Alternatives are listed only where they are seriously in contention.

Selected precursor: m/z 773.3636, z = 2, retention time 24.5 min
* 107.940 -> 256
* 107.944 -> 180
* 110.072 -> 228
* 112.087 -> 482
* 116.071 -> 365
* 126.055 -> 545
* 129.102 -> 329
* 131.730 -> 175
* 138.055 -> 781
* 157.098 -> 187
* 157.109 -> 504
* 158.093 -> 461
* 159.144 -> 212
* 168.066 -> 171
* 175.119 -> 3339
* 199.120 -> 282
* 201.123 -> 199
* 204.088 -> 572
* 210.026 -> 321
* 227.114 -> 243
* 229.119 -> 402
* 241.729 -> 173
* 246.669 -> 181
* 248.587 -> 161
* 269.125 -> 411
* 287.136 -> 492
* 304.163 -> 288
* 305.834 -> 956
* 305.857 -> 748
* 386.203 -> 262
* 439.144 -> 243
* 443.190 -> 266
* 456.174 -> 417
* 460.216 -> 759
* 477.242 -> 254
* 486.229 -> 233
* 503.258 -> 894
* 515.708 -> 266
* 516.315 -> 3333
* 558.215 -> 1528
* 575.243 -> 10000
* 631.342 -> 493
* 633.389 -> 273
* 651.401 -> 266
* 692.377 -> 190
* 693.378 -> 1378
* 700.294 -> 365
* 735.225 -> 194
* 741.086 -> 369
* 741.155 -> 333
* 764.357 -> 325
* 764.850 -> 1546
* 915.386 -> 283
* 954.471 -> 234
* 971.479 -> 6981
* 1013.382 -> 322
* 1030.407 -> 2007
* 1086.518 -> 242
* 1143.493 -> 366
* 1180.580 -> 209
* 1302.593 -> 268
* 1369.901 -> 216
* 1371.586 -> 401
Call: RSSEDPNEDIVER 99%
PTMs: none; Molecular formula: C61H100N20O27; Monoisotopic mass: 1544.7067 Da; Mass error: +3.9 ppm; Intensity explained: 73%; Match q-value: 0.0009; From protein: Immunoglobulin J chain (JCHAIN, P01591); Protein positions: 46-58; Precursor neutral mass: 1544.713 Da; Stretches of unproven order: R1-S2, S3-E4, P6-E8
What each peak is: 175.12 is y1 | 304.16 is y2 | 516.32 is y4 | 631.34 is y5 | 971.48 is y8 | 1302.59 is y11 | 460.22 is b4 | 575.24 is b5 | 915.39 is b8 | 1030.41 is b9 | 515.71 is b9 2+ | 1143.49 is b10 | 157.11 is y1-H2O | 158.09 is y1-NH3 | 287.14 is y2-NH3 | 386.20 is y3-NH3 | 477.24 is y8-H2O 2+ | 227.11 is b2-NH3 | 443.19 is b4-NH3 | 558.22 is b5-NH3 | 1013.38 is b9-NH3 | 764.36 is prec-H2O 2+ | 764.85 is prec-NH3 2+ | 201.12 is int. DI-CO | 229.12 is int. DI | 456.17 is int. EDPN | 112.09 is R-NH3 immonium

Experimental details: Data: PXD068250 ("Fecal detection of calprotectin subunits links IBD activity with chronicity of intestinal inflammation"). The specimen is from Homo sapiens. The study examines the configurations (dimers versus heterotetramer) and functions of the calprotectin subunits S100A8 and S100A9 in inflammatory bowel disease. Stool from patients with active IBD was used for co-immunoprecipitation with S100A8 or S100A9 antibodies to define their protein interaction partners, and size-exclusion fractions of stool and recombinant proteins were analysed by LC-MS/MS. The proteins underwent trypsin digestion. MS instrument: Orbitrap Eclipse | fragmentation: HCD.